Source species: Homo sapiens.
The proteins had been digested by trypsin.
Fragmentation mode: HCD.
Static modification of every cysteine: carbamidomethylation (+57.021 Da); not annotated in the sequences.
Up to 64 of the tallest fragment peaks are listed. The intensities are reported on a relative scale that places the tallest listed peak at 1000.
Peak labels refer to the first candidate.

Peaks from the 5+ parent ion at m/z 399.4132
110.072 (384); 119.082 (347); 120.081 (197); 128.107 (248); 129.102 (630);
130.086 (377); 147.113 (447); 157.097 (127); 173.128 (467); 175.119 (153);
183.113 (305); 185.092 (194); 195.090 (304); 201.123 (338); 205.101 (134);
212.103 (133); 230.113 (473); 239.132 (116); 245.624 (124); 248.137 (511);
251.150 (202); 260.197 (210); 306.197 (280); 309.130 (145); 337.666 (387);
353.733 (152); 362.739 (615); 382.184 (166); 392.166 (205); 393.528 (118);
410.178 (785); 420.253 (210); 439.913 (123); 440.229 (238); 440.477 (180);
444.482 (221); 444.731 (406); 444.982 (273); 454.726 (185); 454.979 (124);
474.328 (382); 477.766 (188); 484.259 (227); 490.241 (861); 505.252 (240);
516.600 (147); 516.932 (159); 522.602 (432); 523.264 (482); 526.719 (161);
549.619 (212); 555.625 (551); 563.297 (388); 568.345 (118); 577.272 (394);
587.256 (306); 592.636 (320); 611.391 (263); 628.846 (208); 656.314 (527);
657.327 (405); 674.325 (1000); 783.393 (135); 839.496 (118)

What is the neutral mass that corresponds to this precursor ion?
The calculation (m/z − 1.00728) × 5 returns 1992.030 Da.

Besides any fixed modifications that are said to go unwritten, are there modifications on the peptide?
Yes, it is modified: deamidation on N11.

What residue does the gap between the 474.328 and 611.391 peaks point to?
Gap 137.063: histidine (H), residue mass 137.059.

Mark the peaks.
147.11 (y1), 260.20 (y2), 474.33 (y4), 611.39 (y5), 306.20 (y5^2+), 362.74 (y6^2+), 839.50 (y7), 420.25 (y7^2+), 477.77 (y8^2+), 628.85 (y11^2+), 484.26 (y13^3+), 783.39 (y14^2+), 522.60 (y14^3+), 555.63 (y15^3+), 201.12 (b2), 129.10 (y1-18), 130.09 (y1-17), 353.73 (y6-18^2+), 183.11 (b2-18), 173.13 (a2), 110.07 (imm(H))

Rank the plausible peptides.
VTQVDGHSSKN[Deamidated]DIHTLLK
Confidence: secure, 99%
Alternatives: nothing close

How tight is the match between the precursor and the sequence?
The calculated m/z comes out at 399.4128, for an error of +1.0 ppm.